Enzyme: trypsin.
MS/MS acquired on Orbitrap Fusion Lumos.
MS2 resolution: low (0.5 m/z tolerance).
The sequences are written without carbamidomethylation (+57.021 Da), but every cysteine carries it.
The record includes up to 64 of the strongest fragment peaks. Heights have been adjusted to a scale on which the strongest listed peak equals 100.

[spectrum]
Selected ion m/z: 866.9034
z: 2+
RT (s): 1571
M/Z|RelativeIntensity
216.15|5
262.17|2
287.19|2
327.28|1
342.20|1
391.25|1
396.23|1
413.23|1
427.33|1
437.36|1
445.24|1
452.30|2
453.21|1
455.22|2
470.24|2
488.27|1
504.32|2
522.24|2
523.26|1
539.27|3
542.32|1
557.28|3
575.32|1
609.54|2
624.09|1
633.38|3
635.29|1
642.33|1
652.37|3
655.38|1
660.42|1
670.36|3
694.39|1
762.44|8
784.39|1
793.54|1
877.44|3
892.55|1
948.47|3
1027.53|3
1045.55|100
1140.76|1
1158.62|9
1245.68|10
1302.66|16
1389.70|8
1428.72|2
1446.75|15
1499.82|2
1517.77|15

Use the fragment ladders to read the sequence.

Precursor m/z = 866.9034, charge = 2+, neutral mass = 1731.792 Da.

The y ions, taken from the C-terminus, build up from water plus a proton (19.018):
y2 262.17: +243.15 = maybe D + K/Q, or E + N, or G + W, or R + S; order not shown
y3 391.25: +129.08 = E
y4 504.32: +113.07 = L/I
y5 633.38: +129.06 = E
y6 762.44: +129.06 = E
y7 877.44: +115.00 = D
y8 948.47: +71.03 = A
y9 1045.55: +97.08 = P
y10 1158.62: +113.07 = L/I
y11 1245.68: +87.06 = S
y12 1302.66: +56.98 = G
y13 1389.70: +87.04 = S
y14 1446.75: +57.05 = G
y15 1517.77: +71.02 = A
Subtract the last y ion from the whole peptide (MH+): 215.03 = maybe K/Q + S, or N + T; order not shown

b ions read from the N-terminal end; the starting point is a proton (1.007):
b2 216.15: +215.14 = maybe K/Q + S, or N + T; order not shown
b3 287.19: +71.04 = A
b 488.27: +201.08 = maybe N + S; order not shown
b 575.32: +87.05 = S

These singly charged ions give only part of the sequence: [215.14]AGSGSLPADEELE[243.15]. L is written for L/I.

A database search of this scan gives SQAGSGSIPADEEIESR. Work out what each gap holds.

215.14 Da is SQ, whose residues add up to 215.091.
243.15 Da is SR, whose residues add up to 243.133.
The peptide's calculated mass is 1731.791 Da.

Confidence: near certain, 99%
What each peak is:
m/z 216.15: b2
m/z 262.17: y2
m/z 287.19: b3
m/z 391.25: y3
m/z 488.27: b6
m/z 504.32: y4
m/z 557.28: b7-H2O
m/z 575.32: b7
m/z 633.38: y5
m/z 670.36: b8-H2O
m/z 762.44: y6
m/z 877.44: y7
m/z 948.47: y8
m/z 1027.53: y9-H2O
m/z 1045.55: y9
m/z 1158.62: y10
m/z 1245.68: y11
m/z 1302.66: y12
m/z 1389.70: y13
m/z 1446.75: y14
m/z 1517.77: y15